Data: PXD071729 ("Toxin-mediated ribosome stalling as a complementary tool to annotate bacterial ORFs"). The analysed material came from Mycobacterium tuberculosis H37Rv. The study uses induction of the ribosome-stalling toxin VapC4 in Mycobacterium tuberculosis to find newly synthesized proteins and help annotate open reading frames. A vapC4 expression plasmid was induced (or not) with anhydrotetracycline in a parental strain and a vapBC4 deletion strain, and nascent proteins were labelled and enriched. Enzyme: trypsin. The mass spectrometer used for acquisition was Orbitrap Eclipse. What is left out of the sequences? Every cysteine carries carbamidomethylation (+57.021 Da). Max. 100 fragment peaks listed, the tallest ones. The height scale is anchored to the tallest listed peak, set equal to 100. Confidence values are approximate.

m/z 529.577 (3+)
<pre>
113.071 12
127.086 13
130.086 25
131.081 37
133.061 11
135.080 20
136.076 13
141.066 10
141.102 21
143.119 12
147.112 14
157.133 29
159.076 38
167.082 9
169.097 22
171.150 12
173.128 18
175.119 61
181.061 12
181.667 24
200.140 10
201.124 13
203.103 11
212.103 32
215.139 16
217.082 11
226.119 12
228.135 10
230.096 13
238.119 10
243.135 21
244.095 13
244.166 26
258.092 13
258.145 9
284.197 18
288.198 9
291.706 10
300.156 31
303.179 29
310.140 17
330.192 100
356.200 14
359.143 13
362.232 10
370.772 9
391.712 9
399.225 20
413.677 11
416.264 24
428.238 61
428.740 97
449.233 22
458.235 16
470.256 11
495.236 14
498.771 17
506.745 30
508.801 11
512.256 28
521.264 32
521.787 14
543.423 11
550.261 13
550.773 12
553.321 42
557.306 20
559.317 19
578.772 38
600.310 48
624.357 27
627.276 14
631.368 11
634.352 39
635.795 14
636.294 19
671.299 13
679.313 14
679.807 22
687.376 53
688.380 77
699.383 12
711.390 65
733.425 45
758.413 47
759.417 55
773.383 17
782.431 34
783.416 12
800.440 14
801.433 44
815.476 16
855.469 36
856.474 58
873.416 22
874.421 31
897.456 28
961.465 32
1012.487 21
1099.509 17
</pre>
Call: ASASNGSDDASAHIQR (confidence 99%)
PTMs: none; Chemical formula: C61H99N23O27; Calculated mass: 1585.7081 Da; Backbone bonds with an ion: 14 of 15; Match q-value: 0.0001; Source protein: Carboxylesterase Culp1 (cut7, P9WP43); Position in protein: 87-102; Taxon: Mycobacterium tuberculosis; Order not shown by the fragments: A1-S2
Explained peaks: 175.119 = y1, 303.179 = y2, 416.264 = y3, 553.321 = y4, 624.357 = y5, 711.390 = y6, 356.200 = y6²⁺, 782.431 = y7, 391.712 = y7²⁺, 897.456 = y8, 449.233 = y8²⁺, 1012.487 = y9, 506.745 = y9²⁺, 1099.509 = y10, 550.261 = y10²⁺, 578.772 = y11²⁺, 635.795 = y12²⁺, 679.313 = y13²⁺, 159.076 = b2, 627.276 = y12-NH3²⁺, 141.066 = b2-H2O, 212.103 = b3-H2O, 131.081 = a2, 636.294 = y12²⁺ isotope
Probably mixed in: TTPAGAEALAR (2+), giving 203.103 = b2, 300.156 = b3, 687.376 = y7, 758.413 = y8, 855.469 = y9